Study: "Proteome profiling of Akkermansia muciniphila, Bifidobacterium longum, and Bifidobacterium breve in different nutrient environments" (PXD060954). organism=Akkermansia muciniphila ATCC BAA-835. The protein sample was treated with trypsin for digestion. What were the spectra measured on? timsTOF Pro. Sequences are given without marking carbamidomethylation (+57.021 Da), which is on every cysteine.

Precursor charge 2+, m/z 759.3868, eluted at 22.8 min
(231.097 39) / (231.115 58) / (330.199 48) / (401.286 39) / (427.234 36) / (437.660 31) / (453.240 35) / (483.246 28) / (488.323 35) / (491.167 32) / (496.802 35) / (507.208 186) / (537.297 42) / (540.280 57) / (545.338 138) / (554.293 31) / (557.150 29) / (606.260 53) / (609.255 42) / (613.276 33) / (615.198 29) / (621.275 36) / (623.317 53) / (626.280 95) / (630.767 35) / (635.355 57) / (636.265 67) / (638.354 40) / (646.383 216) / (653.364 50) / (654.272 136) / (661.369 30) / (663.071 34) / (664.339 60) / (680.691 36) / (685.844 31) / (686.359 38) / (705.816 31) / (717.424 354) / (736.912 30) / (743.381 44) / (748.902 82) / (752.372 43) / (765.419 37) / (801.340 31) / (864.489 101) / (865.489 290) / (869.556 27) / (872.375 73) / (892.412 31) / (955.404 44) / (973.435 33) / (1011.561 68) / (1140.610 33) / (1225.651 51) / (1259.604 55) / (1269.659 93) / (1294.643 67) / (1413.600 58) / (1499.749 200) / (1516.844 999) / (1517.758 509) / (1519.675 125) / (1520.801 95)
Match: FTEEFFATGSLLR (confident)
Modifications: none
Chemical formula: C71H104N16O21
Error: +1.9 ppm
Matched intensity: 41%
Fragment matches: 1517.758 is precursor, 717.424 is y7, 646.383 is y6, 507.208 is b4, 545.338 is y5, 654.272 is b5, 864.489 is y8, 626.280 is a5, 1269.659 is y11, 872.375 is b7, 1011.561 is y9, 636.265 is b5-H2O, 231.115 is b2-H2O, 955.404 is b8-H2O, 401.286 is y3, 488.323 is y4, 1140.610 is y10, 973.435 is b8, 685.844 is y12++, 801.340 is b6